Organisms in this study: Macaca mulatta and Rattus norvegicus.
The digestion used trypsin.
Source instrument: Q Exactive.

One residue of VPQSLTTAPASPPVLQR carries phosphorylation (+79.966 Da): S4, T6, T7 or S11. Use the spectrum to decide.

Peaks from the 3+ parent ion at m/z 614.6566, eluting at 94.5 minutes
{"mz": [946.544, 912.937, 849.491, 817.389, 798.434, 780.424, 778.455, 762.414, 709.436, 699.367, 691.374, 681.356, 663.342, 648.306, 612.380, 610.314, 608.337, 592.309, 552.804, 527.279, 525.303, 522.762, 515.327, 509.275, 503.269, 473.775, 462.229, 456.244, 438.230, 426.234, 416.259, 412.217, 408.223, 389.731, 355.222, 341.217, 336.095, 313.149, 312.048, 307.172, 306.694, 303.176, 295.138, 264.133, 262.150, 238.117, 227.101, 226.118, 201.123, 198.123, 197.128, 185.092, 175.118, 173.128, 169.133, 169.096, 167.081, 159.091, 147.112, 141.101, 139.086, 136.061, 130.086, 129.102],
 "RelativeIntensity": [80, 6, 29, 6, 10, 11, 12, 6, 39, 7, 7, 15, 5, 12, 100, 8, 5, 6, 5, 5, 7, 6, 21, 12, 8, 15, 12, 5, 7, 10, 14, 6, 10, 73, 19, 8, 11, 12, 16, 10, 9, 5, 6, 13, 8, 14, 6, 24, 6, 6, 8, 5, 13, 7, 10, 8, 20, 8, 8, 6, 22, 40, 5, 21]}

Modification site S11, peptide VPQSLTTAPAS(ph)PPVLQR. Putting the modification on S11 matches y9^2 at 522.762 and b8 at 798.434; putting it on T7 does not. It is S11, and not T6, that fits y9^2 at 522.762 and b8 at 798.434. Compatible with y9^2 at 522.762, b5 at 525.303 and b8 at 798.434: S11. Not compatible: S4.

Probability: 99%
Labelled peaks:
ion	m/z
y1 +R	175.118
y2 +Q	303.176
y3 +L	416.259
y4 +V	515.327
y5 +P	612.380
y5^2	306.694
y6 +P	709.436
y6^2	355.222
y9^2 +PAS(ph)	522.762
b2 +VP	197.128
b4 +QS	412.217
b5 +L	525.303
b8 +TTA	798.434
y7-H3PO4	778.455
y7-H3PO4^2	389.731
y8-H3PO4	849.491
y9-H3PO4	946.544
y9-H3PO4^2	473.775
b3-H2O	307.172
b6-H2O	608.337
b8-H2O	780.424
a2	169.133
int(AP-CO)	141.101
int(AP)	169.096
int(SL-CO)	173.128
int(PQ-CO)	198.123
int(SL)	201.123
int(PQ)	226.118
int(PQS-H2O)	295.138
int(PQS)	313.149
int(PAS(ph))	336.095
int(VLQ)	341.217
int(PQSL)	426.234
int(PQSLT)	527.279